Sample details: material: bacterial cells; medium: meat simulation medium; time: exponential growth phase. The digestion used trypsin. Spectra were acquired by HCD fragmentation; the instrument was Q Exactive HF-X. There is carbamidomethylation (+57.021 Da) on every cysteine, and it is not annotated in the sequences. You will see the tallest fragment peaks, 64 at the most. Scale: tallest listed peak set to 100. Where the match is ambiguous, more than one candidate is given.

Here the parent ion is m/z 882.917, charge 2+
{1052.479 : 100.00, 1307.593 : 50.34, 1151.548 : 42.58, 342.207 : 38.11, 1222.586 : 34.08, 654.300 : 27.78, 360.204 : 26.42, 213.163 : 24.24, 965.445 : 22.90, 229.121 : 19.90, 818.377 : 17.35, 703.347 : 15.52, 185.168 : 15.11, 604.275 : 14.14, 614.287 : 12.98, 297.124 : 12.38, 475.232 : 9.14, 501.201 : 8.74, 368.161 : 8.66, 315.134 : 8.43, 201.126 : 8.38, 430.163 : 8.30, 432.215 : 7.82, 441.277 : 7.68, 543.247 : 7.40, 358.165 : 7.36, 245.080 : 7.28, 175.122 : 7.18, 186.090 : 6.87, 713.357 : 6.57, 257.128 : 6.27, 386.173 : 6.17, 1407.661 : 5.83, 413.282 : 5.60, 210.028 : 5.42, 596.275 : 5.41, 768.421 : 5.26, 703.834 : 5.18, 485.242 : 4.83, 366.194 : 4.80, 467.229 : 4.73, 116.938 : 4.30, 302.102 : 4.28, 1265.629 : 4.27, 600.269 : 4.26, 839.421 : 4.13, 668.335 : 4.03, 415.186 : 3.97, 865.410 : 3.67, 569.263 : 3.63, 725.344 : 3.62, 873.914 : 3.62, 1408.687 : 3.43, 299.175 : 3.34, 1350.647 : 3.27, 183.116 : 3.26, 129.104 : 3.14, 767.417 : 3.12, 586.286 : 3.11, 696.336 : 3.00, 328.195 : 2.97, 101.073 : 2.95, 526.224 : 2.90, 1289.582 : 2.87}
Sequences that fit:
1) LDEGQAVSFDVEDGQR, confident, 99%
Elemental formula: C73H113N21O30 | Calculated monoisotopic mass: 1763.7962 Da | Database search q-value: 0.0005 | Protein match: Cold-shock protein (cspC, A0A1D2KNC0) | Location: 41-56 | Species: Brochothrix thermosphacta | Precursor neutral mass: 1763.819 Da | Order not shown by the fragments: L1-D2, G14-Q15
Assigned peaks: imm Q 101.07 | y1 175.12 | int. GQ 186.09 | a2 201.13 | b2 229.12 | int. DE 245.08 | int. GQA 257.13 | int. EGQ-H2O 297.12 | int. QAV 299.18 | int. DEG 302.10 | int. EGQ 315.13 | b3 358.17 | y3 360.20 | int. EGQA 386.17 | b4 415.19 | int. DEGQ 430.16 | y4 475.23 | b5-NH3 526.22 | b5 543.25 | b6-H2O 596.28 | y5 604.28 | b6 614.29 | b7-NH3 696.34 | y6 703.35 | b7 713.36 | y7 818.38 | precursor-H2O++ 873.91 | y8 965.45 | y9 1052.48 | y10 1151.55 | y11 1222.59 | y12 1350.65 | y13 1407.66